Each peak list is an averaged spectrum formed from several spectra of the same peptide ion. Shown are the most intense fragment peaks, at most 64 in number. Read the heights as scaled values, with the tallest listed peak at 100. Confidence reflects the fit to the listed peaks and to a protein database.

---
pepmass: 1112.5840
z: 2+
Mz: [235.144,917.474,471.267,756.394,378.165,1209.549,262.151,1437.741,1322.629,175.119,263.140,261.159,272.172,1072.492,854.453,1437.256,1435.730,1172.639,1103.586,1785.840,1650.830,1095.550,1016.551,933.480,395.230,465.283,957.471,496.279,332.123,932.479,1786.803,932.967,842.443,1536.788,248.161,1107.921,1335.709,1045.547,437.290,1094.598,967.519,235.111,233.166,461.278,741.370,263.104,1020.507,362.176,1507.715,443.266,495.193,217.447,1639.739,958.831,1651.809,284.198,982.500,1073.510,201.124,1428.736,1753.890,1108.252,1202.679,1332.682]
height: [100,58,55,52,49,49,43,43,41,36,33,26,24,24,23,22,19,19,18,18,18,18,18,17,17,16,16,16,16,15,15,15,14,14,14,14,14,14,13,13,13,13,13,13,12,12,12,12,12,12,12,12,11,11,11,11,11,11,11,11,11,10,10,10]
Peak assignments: 175.119 [y_1], 233.166 [a_2], 261.159 [b_2], 443.266 [b_4-H2O], 461.278 [b_4], 465.283 [internal TILH], 471.267 [y_4], 756.394 [b_13(2+)], 842.443 [y_7], 917.474 [b_16-NH3(2+)], 932.967 [y_16(2+)], 933.480 [y_16(2+) iso1], 957.471 [y_8], 982.500 [y_17(2+)], 1016.551 [b_18-H2O(2+)], 1072.492 [y_9], 1073.510 [y_9 iso1], 1103.586 [precursor-H2O(2+)], 1209.549 [y_10], 1322.629 [y_11], 1435.730 [y_12], 1536.788 [y_13], 1650.830 [y_14], 1651.809 [y_14 iso1], 1753.890 [b_15]
Hits: {"IFVTLNTILHDDELEPAQR": "99%"}
Modifications: none; Species: Escherichia coli; Order taken from the database: I1-F2, L14-E15, P16-Q18

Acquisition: In terms of species, the sample is from Escherichia coli. The data were collected using HCD fragmentation.